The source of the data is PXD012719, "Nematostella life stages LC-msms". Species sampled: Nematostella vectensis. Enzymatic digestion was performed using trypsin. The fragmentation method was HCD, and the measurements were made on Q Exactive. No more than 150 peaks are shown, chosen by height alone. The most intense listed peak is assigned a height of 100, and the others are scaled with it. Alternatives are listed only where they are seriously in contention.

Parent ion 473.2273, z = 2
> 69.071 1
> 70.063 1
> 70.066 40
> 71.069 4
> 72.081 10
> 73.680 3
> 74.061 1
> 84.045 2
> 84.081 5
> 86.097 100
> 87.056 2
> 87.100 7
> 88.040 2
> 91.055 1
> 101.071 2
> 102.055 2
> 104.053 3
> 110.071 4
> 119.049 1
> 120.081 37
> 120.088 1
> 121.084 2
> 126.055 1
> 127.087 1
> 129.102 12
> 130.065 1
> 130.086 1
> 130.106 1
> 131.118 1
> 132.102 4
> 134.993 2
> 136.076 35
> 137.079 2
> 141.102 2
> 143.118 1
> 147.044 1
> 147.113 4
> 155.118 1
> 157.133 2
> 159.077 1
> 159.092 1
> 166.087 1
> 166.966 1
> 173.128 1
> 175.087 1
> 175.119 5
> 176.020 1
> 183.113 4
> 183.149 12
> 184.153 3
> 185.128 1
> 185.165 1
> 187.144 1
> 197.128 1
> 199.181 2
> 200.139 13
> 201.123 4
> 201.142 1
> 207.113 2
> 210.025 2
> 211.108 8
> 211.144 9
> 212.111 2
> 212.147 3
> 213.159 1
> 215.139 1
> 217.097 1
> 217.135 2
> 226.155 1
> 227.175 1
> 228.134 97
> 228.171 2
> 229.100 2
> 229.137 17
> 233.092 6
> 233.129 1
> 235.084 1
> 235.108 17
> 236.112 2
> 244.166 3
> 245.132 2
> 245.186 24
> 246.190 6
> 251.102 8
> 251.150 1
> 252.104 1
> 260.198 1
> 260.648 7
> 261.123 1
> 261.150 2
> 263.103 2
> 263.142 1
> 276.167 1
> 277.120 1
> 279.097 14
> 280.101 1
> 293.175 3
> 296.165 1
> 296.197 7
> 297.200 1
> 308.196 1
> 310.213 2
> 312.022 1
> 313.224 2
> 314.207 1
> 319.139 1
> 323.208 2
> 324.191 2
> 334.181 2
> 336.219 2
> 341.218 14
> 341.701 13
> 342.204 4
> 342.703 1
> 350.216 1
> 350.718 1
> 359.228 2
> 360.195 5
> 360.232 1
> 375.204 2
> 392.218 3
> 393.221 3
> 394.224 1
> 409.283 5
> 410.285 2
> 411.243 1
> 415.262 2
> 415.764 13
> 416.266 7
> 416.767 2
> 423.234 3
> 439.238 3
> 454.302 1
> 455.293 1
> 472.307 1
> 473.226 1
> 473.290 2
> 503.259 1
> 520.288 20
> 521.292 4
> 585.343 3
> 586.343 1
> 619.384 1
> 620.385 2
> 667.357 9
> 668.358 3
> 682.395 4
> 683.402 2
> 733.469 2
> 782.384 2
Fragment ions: y1 175.119 | y2 276.167 | y3 423.234 | y4 520.288 | y4 2+ 260.648 | y5 667.357 | y5 2+ 334.181 | y6 782.384 | b2 279.097 | y4-NH3 503.259 | a2 251.102 | parent 2+ 473.226 | immonium P 70.066 | immonium T 74.061 | immonium D 88.040 | immonium F 120.081 | immonium Y 136.076 | immonium P isotope 71.069 | immonium F isotope 121.084 | immonium Y isotope 137.079 | a2 isotope 252.104 | y4 2+ isotope 261.150 | b2 isotope 280.101 | y4 isotope 521.292 | y5 isotope 668.358
Possible peptides:
  YDFPFTR (confidence 0.55)